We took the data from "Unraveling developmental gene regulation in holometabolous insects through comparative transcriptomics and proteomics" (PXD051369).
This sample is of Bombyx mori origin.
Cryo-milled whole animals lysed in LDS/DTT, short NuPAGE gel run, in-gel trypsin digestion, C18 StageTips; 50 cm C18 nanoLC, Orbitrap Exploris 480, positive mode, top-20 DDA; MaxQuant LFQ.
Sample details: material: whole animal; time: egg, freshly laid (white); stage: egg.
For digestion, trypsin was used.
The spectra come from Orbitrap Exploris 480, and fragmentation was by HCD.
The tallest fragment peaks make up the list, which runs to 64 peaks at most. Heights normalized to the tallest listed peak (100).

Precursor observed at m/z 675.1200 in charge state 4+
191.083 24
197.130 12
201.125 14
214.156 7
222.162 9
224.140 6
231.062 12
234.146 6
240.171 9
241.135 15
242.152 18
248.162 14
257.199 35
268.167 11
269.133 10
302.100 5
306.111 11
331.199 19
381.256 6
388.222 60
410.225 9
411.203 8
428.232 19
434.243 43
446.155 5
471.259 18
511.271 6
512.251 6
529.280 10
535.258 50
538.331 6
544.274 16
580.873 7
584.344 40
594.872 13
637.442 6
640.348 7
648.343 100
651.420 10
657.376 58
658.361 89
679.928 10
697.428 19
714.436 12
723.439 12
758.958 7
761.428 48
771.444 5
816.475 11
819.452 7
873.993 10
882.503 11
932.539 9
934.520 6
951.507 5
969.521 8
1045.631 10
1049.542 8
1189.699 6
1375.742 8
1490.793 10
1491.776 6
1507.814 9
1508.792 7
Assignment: KKPVALLMHGLLGSADDW[Trp->Kynurenin]LLM[Oxidation]GPSK [highly likely, 90%]
Chemical formula: C121H201N31O34S2; Calculated monoisotopic mass: 2696.4394 Da; Precursor mass error: +4.3 ppm; Share of listed intensity explained: 49%; Cleavages seen: 16 of 24; Protein: Egg-specific protein (693022, Q17219); Residues: 232-256; Stretches of unproven order: P3-L6, L7-G10, S24-K25
Identified fragments:
y2	234.146
b2-NH3	240.171
b2	257.199
internal PVA	268.167
internal ADD	302.100
y3	331.199
y4	388.222
y5-CH4SO	471.259
y5	535.258
b10++	538.331
y6-CH4SO	584.344
b11++	594.872
b6	637.442
y6	648.343
b12++	651.420
b13++	679.928
y7-CH4SO	697.428
b14-H2O++	714.436
b14++	723.439
b15++	758.958
y7	761.428
b16++	816.475
b17++	873.993
y8	951.507